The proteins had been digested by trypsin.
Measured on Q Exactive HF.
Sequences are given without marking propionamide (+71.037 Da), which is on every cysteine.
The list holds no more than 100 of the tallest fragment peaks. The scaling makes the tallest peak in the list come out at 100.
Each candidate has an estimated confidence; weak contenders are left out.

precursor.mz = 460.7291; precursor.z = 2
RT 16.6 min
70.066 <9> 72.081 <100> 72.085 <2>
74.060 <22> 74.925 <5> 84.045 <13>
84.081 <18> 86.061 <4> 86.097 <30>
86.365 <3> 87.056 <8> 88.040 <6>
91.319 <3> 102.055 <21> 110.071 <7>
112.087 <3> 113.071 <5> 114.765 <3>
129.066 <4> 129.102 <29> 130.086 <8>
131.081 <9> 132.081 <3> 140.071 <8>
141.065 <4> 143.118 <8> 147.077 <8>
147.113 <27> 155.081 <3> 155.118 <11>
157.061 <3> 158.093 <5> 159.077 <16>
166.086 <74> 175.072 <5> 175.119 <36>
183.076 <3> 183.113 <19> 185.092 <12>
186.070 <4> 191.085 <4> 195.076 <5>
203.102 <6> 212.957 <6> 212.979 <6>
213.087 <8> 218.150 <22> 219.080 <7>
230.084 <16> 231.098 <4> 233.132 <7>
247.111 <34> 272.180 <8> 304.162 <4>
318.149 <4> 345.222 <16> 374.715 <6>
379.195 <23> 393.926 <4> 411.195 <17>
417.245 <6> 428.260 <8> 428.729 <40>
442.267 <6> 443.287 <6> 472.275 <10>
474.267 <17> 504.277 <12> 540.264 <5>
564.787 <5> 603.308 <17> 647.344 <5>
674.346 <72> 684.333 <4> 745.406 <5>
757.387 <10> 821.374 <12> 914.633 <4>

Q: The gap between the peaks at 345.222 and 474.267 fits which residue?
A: It works out to 129.045, which fits glutamate (E) (residue mass 129.043).

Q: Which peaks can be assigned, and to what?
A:
72.08	immonium V
84.05	immonium E-H2O
86.10	immonium L/I
102.06	immonium E
112.09	immonium R-NH3
158.09	y1-NH3
175.12	y1
183.11	b2-CH4SO
247.11	b2
318.15	b3
345.22	y3
379.20	y7-CH4SO^2
411.20	y7^2
428.73	precursor-CH4SO^2
474.27	y4
603.31	y5
674.35	y6
757.39	y7-CH4SO
821.37	y7

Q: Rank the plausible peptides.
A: VM[Oxidation]AEEGLR - 0.99

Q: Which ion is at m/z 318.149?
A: The ion b3 gives the peak at m/z 318.149; it corresponds to the first 3 residues (VMA), charge 1+.

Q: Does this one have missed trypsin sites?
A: None.

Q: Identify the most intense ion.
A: m/z 72.081 corresponds to immonium V, i.e. the immonium ion of valine.

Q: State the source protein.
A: Phosphatidylserine lipase ABHD16A (ABHD16A, Q1JPD2), residues 461 to 468.